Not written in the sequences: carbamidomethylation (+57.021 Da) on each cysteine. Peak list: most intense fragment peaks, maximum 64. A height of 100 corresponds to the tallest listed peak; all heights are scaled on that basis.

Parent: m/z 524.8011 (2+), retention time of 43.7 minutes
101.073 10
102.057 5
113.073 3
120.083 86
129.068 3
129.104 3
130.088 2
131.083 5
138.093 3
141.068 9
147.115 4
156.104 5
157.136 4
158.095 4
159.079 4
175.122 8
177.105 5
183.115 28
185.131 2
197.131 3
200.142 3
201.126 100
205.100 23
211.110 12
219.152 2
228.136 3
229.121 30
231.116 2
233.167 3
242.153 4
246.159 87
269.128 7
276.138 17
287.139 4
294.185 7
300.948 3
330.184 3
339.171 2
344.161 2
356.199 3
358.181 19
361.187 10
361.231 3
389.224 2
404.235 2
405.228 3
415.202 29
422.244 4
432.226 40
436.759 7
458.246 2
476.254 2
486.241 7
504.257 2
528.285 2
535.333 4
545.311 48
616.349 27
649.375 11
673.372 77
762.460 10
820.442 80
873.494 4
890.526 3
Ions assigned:
ion	m/z
Imm-F	120.083
y5	649.375
y6	762.460
Imm-Q	101.073
b2-18	141.068
y2	294.185
b3-18	269.128
a2	131.083
y7-17	873.494
y3	422.244
b2	159.079
y1	147.115
b3	287.139
y4	535.333
y7	890.526
y1-18	129.104
y3-18	404.235
y1-17	130.088
Best candidate: GTQINIQFK (firm)
Precursor mass error: +15.6 ppm; Intensity explained: 20%; Bond coverage: 7 of 8; Order taken from the database: G1-T2
Likely also present: EVFGAIADAR [z=2] - y1 175.122, b2 229.121, y2 246.159, y3 361.187, y4 432.226, y5 545.311, y6 616.349, y7 673.372, y8 820.442

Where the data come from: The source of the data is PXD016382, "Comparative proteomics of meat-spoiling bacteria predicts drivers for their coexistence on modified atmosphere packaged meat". Conditions of this sample: material: bacterial cells; medium: meat simulation medium; time: exponential growth phase. The enzyme used for digestion was trypsin. Note that the data were acquired on Q Exactive HF-X with HCD fragmentation.